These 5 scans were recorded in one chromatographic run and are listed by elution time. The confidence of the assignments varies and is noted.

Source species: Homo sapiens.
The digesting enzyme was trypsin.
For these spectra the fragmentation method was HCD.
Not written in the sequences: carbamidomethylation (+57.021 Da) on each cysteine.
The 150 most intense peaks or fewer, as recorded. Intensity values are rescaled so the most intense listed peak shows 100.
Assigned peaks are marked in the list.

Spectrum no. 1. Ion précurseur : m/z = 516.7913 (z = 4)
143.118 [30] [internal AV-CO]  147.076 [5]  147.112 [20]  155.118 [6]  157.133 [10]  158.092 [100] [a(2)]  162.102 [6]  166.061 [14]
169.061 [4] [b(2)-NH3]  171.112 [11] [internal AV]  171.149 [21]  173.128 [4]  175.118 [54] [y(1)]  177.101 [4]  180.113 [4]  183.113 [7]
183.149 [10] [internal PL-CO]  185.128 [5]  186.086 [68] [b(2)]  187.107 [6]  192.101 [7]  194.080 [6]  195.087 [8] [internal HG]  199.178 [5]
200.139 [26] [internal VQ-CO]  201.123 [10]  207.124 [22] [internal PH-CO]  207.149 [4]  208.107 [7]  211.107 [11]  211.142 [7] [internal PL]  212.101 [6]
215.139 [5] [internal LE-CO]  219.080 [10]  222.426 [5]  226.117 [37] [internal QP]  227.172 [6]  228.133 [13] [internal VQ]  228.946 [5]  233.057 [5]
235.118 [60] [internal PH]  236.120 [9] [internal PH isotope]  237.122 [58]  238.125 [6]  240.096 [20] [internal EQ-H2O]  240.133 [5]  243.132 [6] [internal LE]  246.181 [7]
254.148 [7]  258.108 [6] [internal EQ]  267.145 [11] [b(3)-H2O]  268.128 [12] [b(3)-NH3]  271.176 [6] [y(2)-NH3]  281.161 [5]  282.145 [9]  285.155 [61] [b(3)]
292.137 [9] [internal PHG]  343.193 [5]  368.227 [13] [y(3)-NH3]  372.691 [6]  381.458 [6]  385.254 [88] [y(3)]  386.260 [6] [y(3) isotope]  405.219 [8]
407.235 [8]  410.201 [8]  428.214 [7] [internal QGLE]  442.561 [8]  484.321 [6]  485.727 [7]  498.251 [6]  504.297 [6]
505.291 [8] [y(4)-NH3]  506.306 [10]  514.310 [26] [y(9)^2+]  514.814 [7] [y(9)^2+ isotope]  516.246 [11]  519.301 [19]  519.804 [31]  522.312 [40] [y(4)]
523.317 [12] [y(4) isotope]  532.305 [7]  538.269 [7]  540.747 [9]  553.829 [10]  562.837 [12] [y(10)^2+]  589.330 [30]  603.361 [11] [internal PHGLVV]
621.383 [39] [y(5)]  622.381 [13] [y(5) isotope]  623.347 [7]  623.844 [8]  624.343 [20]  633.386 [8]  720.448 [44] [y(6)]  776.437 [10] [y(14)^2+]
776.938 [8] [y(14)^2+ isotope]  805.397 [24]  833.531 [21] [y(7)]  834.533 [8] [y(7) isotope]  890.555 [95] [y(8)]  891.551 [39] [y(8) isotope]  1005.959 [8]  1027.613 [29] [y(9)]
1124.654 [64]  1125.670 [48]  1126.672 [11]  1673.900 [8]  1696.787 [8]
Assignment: NAVVQGLEQPHGLVVHPLR picked at isotope +1
Probability correct: 90%
Protein's organism: Homo sapiens | Residues whose order the peaks leave open: N1-A2, V4-Q5, G6-Q9, P17-L18

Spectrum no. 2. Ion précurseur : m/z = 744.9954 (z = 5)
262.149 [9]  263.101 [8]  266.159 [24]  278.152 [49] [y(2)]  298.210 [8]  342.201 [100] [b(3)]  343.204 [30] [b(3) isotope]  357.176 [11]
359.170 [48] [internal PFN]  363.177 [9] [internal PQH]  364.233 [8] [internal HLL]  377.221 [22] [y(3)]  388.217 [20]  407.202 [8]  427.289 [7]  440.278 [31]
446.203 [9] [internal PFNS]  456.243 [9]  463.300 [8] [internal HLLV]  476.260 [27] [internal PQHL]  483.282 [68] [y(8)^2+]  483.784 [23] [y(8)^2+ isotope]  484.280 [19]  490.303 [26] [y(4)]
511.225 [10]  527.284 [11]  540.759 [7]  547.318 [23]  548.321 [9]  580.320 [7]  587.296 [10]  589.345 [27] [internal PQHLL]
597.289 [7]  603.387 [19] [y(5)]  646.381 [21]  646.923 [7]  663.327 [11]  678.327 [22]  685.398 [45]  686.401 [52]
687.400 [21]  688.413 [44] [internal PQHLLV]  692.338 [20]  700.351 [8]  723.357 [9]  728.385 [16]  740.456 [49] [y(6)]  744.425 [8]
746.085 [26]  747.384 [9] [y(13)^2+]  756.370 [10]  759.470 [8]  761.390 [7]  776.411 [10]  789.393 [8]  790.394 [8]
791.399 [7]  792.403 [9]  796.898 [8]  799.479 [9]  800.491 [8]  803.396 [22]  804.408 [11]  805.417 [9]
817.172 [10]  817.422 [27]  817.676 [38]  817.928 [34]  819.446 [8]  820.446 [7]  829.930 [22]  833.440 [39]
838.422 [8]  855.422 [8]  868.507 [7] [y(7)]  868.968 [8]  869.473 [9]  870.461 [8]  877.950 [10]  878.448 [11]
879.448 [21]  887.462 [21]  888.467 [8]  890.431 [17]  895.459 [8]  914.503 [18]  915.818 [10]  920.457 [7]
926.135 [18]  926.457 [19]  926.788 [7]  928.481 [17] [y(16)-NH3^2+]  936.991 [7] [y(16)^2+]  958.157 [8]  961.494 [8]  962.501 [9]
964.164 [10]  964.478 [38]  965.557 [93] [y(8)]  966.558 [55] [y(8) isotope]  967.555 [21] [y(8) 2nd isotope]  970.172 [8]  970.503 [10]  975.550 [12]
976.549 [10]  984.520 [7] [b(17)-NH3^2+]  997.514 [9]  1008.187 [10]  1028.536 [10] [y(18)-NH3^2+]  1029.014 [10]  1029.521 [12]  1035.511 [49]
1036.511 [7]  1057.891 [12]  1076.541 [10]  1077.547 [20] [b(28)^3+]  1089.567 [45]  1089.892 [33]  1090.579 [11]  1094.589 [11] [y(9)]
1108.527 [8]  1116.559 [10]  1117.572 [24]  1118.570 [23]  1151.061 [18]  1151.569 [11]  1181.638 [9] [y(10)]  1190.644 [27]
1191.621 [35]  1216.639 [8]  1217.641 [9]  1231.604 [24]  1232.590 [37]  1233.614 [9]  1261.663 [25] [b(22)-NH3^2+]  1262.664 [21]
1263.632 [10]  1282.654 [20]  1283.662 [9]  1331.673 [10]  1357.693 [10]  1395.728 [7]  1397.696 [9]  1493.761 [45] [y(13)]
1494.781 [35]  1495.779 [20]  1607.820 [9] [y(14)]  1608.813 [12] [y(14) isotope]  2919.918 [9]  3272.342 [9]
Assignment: IVEIPFNSTNKYQLSIHKNPNTSEPQHLLVMK picked at isotope +1
Probability correct: 60%
Alternatives: IVEIPFNSTN[Deamidated]KYQLSIHKNPNTSEPQHLLVMK (15%); IVEIPFN[Deamidated]STNKYQLSIHKNPNTSEPQHLLVMK (10%)
Protein's organism: Homo sapiens

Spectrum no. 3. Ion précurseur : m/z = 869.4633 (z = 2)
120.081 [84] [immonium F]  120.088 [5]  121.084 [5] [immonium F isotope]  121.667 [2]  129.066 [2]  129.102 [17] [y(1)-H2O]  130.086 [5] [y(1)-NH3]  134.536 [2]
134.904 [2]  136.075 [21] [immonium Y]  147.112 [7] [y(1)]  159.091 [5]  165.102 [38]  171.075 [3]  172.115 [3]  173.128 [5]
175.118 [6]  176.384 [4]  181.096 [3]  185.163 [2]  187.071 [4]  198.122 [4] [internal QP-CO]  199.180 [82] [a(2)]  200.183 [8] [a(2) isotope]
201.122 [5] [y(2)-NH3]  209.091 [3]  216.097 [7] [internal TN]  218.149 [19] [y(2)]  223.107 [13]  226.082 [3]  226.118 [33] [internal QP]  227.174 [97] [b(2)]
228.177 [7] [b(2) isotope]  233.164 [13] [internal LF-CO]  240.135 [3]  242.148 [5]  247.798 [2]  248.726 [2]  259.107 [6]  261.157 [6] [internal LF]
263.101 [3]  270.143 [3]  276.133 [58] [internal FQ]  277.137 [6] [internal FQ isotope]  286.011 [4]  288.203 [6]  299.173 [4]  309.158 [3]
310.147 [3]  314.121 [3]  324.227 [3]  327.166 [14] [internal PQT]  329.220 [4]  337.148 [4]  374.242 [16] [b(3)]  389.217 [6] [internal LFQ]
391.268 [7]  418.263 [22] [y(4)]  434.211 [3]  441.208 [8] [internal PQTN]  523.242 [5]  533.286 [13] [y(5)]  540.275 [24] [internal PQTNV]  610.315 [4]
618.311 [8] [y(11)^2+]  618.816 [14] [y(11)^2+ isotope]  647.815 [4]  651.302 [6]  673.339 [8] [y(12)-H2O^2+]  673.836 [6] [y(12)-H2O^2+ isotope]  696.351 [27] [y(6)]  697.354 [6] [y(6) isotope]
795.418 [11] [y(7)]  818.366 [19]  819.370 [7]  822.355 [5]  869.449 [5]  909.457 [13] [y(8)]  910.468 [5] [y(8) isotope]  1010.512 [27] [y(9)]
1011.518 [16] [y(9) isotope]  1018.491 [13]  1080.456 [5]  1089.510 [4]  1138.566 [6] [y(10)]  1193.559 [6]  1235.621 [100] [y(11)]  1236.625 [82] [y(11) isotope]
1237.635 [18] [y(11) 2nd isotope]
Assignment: ILFQPQTNVYDSLAK picked at isotope +1
Probability correct: 90%
Protein's organism: Homo sapiens | Residues whose order the peaks leave open: S12-L13

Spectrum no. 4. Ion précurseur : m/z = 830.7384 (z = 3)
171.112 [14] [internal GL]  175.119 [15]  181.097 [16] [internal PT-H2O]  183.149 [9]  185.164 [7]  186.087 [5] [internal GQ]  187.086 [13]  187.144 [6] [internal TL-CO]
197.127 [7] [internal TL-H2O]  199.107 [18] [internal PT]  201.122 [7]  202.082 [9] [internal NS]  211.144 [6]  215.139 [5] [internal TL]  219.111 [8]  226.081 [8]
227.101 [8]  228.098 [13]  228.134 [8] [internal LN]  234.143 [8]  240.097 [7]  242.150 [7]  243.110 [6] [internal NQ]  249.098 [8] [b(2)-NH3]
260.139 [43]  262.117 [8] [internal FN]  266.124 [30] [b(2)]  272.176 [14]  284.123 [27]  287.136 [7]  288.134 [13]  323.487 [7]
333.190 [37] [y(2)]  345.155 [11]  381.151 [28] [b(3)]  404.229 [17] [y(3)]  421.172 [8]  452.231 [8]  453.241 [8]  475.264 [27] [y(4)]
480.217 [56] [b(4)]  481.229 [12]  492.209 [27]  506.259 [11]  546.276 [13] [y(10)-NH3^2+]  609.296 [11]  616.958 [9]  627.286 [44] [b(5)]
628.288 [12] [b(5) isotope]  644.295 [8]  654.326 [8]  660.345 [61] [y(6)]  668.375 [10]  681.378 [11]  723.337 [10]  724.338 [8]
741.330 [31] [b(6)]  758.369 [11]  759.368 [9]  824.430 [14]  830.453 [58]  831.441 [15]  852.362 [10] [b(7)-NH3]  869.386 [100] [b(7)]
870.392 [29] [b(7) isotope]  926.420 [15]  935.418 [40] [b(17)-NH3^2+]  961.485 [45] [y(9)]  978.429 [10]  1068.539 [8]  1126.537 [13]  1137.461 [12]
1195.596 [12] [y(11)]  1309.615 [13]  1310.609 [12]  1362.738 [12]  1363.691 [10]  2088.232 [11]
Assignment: HQDVFNQPTLNSFMGLGQAAWK picked at isotope +1
Probability correct: 90%
Protein's organism: Homo sapiens | Residues whose order the peaks leave open: H1-Q2, P8-N11, S12-F13, M14-L16, G17-Q18, W21-K22

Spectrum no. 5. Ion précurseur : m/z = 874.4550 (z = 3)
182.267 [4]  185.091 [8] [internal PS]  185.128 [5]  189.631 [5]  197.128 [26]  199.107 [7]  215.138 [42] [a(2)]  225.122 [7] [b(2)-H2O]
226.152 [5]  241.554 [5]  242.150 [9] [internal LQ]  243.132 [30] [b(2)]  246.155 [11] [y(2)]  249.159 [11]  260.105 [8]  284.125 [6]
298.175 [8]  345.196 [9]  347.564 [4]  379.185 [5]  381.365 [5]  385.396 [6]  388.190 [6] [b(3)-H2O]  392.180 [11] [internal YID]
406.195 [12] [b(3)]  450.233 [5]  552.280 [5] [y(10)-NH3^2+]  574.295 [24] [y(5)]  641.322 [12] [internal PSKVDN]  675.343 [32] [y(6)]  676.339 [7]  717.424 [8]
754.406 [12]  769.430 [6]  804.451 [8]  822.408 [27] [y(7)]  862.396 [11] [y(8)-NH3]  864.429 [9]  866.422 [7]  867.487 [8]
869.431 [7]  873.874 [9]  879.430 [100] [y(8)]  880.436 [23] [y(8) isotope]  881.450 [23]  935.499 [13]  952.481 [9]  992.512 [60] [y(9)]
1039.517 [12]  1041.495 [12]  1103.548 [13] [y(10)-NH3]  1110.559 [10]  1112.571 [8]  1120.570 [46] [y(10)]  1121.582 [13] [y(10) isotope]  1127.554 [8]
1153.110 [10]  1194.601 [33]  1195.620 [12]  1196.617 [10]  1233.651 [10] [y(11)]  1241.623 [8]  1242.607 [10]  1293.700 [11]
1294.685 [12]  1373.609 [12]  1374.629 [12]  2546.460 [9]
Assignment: ELYIDPSKVDNLLQLGFTAQEAR picked at isotope +1
Probability correct: 65%
Alternatives: ELYIDPSKVDN[Deamidated]LLQLGFTAQEAR (25%)
Protein's organism: Homo sapiens